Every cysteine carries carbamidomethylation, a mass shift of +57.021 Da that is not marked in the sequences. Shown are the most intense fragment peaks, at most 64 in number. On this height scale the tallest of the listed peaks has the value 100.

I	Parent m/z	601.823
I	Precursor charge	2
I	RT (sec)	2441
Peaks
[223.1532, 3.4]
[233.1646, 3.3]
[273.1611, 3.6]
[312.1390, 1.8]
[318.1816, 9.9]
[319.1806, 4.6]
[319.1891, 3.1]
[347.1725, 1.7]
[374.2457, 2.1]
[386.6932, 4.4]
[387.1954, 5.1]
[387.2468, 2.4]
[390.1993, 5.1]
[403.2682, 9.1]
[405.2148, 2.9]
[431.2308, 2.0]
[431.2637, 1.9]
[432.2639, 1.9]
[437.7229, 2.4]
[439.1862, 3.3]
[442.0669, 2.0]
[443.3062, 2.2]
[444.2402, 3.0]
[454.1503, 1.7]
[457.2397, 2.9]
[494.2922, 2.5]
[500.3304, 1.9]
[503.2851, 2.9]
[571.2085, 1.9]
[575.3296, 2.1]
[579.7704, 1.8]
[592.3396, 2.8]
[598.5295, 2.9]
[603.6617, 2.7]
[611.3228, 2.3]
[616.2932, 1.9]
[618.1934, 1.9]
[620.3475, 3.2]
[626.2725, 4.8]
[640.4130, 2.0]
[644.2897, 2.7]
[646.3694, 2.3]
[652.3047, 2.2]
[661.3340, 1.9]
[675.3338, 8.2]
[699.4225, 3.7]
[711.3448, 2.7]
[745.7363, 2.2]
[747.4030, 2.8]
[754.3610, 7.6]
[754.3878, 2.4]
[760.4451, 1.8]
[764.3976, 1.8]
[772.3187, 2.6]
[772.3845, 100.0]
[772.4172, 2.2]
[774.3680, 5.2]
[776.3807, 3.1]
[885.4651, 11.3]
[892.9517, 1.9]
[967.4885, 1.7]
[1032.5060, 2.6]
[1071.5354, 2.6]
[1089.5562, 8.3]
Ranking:
* LGFLPGDLNEK	0.99
Modifications: none | Formula: C55H87N13O17 | Calculated mass: 1201.6343 Da | Cleavages seen: 6 of 10 | Observed mass: 1201.631 Da
Annotation: 318.1816 (b3), 386.6932 (y7²⁺), 390.1993 (y3), 403.2682 (a4), 431.2637 (b4), 503.2851 (y4), 675.3338 (y6), 754.3610 (y7-H2O), 772.3845 (y7), 885.4651 (y8), 1071.5354 (y10-H2O), 1089.5562 (y10)

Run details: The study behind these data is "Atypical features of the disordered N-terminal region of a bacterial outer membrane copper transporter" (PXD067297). Sample origin: Caulobacter vibrioides NA1000. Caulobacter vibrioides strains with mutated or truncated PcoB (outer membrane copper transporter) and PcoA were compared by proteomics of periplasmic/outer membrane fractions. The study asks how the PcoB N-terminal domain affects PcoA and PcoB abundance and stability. Sample details: strain: NA1000; medium: PYE. Proteins were digested with trypsin. The experiment used timsTOF Pro as its mass spectrometer.